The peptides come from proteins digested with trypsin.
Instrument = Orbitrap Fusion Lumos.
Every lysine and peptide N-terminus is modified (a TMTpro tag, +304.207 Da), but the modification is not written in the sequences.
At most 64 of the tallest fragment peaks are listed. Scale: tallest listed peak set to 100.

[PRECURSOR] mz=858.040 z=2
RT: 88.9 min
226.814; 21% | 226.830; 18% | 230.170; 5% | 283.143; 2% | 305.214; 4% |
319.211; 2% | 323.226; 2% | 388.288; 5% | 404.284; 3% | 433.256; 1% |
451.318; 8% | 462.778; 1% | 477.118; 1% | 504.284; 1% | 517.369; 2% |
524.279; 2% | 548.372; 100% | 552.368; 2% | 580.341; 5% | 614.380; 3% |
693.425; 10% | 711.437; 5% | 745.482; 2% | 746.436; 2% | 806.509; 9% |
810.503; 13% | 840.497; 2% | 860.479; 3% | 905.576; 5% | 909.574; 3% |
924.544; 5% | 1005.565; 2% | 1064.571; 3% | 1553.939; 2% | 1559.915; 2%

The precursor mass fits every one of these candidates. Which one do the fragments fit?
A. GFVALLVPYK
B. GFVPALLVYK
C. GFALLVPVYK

C. The number of matched b and y ions is 5 for A, 2 for B and 8 for C.

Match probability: 99%
Ions assigned: 451.32 is y1+ | 614.38 is y2+ | 810.50 is y4+ | 909.57 is y5+ | 580.34 is b3+ | 693.43 is b4+ | 806.51 is b5+ | 905.58 is b6+ | 305.21 is intact tag